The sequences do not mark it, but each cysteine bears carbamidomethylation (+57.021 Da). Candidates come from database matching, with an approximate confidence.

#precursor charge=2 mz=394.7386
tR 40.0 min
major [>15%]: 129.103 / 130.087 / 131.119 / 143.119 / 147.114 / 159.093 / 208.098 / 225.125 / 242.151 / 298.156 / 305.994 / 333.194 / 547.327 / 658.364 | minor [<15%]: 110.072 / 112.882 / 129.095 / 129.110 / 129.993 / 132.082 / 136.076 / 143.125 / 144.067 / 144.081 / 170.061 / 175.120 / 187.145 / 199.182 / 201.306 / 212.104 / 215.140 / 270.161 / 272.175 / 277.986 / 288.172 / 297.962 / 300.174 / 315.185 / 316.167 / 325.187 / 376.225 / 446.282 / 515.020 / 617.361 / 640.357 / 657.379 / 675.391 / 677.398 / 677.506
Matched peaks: [(129.103, "y1-H2O"), (130.087, "y1-NH3"), (147.114, "y1"), (159.093, "imm. W"), (187.145, "internal TI-CO"), (215.140, "internal TI"), (225.125, "b2-NH3"), (242.151, "b2"), (272.175, "internal IW-CO"), (300.174, "internal IW"), (315.185, "y2-H2O"), (316.167, "y2-NH3"), (325.187, "b3-H2O"), (333.194, "y2"), (446.282, "y3"), (547.327, "y4"), (657.379, "y5-H2O"), (658.364, "y5-NH3"), (675.391, "y5")]
Shortlist:
#1 LQTIWK (confident)
Modified residues: none
Theoretical neutral mass: 787.4592 Da
Matched intensity: 62%
Species: Homo sapiens
Precursor neutral mass: 787.463 Da
Order not shown by the fragments: none

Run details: Derived from Homo sapiens. Proteins were cut into peptides with trypsin. Fragmentation | HCD.